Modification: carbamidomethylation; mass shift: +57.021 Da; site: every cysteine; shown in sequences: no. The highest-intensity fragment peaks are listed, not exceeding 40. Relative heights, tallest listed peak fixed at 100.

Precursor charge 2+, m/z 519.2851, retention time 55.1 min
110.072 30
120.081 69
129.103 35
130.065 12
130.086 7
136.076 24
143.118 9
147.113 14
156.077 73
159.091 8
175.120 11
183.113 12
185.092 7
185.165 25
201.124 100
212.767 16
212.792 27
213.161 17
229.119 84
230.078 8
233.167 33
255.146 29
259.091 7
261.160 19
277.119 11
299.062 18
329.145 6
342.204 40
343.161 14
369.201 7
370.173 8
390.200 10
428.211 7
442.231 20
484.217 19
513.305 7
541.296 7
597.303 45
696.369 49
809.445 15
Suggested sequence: DLIVLNDVH (0.99)
Modifications: none | Monoisotopic mass: 1036.5553 Da | Precursor mass error: +0.3 ppm | Matched intensity: 59% | Neutral mass: 1036.556 Da
Peaks accounted for: 110.072 (immonium H); 156.077 (y1); 185.165 (internal-IV-28); 201.124 (a2); 213.161 (internal-IV); 229.119 (b2); 230.078 (internal-ND); 255.146 (y2); 329.145 (internal-NDV); 342.204 (b3); 343.161 (internal-LND); 370.173 (y3); 442.231 (internal-VLND); 484.217 (y4); 597.303 (y5); 696.369 (y6)

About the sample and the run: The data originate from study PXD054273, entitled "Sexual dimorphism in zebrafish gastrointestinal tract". The sample material stems from Danio rerio. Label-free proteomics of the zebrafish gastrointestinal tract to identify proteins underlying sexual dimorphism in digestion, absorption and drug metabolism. Sample details: material: gastrointestinal tract. Digestion of the proteins employed trypsin. Spectra were recorded on Q Exactive HF using HCD fragmentation.